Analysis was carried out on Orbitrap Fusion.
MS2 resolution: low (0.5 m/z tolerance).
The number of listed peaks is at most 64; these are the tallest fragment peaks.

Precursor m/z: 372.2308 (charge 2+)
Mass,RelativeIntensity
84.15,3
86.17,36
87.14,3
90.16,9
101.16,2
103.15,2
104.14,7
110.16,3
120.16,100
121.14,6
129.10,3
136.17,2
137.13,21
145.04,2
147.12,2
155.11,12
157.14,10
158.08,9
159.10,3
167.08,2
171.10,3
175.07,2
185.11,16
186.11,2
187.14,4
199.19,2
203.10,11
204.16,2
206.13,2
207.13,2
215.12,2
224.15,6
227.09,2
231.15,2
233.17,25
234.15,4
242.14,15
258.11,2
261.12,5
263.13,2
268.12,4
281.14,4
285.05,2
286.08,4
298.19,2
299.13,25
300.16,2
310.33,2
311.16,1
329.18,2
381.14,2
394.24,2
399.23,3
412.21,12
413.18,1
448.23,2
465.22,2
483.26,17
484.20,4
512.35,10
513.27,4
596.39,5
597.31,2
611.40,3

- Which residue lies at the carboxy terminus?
  K, lysine.

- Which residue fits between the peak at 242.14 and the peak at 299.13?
  Subtraction gives 56.99, which matches the residue mass of glycine (G) (57.02).

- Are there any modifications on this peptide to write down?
  Yes, namely a heavy SILAC label on K7.

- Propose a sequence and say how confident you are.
  - FLALGSK[+8.0142] - 0.99

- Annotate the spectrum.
  imm(L/I) at 86.17; y1-H2O at 137.13; y1 at 155.11; y2-H2O at 224.15; a2 at 233.17; y2 at 242.14; b2 at 261.12; y3-H2O at 281.14; y3 at 299.13; y4 at 412.21; y4 iso1 at 413.18; y5-H2O at 465.22; y5 at 483.26; y6 at 596.39; y6 iso1 at 597.31

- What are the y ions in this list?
  y1, y2, y3, y4, y5 and y6.

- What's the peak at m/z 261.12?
  You are looking at b2 at m/z 261.12, which corresponds to the first 2 residues (FL), charge 1+.

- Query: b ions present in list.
  b2.